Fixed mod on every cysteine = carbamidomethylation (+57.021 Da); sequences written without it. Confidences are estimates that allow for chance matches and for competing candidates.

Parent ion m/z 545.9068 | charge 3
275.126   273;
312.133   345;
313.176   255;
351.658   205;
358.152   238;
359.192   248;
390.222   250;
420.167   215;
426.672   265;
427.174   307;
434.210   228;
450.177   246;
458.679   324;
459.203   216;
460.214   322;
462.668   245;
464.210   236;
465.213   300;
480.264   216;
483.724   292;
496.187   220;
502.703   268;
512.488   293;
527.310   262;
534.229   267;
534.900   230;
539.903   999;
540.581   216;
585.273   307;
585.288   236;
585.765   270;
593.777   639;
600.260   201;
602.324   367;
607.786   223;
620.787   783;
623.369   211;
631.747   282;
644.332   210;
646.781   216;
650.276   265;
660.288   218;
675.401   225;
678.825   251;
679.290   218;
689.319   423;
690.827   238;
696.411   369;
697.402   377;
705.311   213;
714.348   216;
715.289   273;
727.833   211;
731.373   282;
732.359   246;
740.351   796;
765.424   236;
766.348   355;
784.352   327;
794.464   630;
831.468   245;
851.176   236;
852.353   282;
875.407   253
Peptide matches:
- EEHFQLHHQMHY - 95%
Modified residues: none | Formula: C73H98N22O20S | Cleavages seen: 6 of 11 | Source protein: Dystrophin (DMD, P11532) | Termini: one end was not made by the enzyme
Fragment assignments: 450.177 y3+ +MHY, 715.289 y5+ +HQ, 358.152 y5++, 852.353 y6+ +H, 620.787 y9++ +FQL, 689.319 y10++ +H, 784.352 b6+, 593.777 b9++ +HHQ, 727.833 b11++ +MH, 766.348 b6-H2O+, 650.276 b10-H2O++, 539.903 prec-H2O+++

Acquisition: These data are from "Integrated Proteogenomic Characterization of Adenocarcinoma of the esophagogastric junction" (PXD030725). The analysed material came from Homo sapiens. The sample: material: esophagogastric junction tissue. Peptides were generated by digestion with trypsin. The experiment used autoflex as its mass spectrometer.